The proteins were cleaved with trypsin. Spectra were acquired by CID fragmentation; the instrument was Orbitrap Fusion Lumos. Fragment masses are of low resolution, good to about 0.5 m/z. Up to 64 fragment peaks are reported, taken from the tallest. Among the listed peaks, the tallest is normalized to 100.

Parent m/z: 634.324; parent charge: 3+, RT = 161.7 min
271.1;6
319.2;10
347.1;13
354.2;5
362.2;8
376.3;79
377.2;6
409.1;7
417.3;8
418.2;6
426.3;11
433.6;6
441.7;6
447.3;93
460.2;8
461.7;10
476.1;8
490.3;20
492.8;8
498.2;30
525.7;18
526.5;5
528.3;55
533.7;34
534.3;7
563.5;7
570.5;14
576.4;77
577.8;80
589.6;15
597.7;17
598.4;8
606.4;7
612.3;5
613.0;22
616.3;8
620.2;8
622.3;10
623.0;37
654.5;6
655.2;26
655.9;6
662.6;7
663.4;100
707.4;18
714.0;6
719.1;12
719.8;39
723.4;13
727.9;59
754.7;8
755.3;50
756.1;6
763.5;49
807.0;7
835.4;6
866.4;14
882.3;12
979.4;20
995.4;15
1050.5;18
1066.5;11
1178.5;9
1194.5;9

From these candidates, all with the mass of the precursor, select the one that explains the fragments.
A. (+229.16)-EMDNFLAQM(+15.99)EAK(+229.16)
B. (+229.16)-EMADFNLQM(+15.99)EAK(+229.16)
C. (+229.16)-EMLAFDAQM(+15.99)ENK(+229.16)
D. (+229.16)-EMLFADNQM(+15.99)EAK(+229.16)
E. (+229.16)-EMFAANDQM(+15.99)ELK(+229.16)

Candidate A.

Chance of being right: 90%
Other contenders: (+229.16)-EM(+15.99)DNFLAQMEAK(+229.16) (confidence 5%)
Annotated peaks, assuming the first: y1 (376.3), y2 (447.3), y3 (576.4), y4 (723.4), y4++ (362.2), y5++ (426.3), y6++ (461.7), b5 (866.4), b6 (979.4), b7 (1050.5), b7++ (525.7), b8 (1178.5), b9++ (663.4), b10++ (727.9), b11++ (763.5), b9-H2O++ (654.5), b2 or b6++ (490.3), y1 13C (377.2)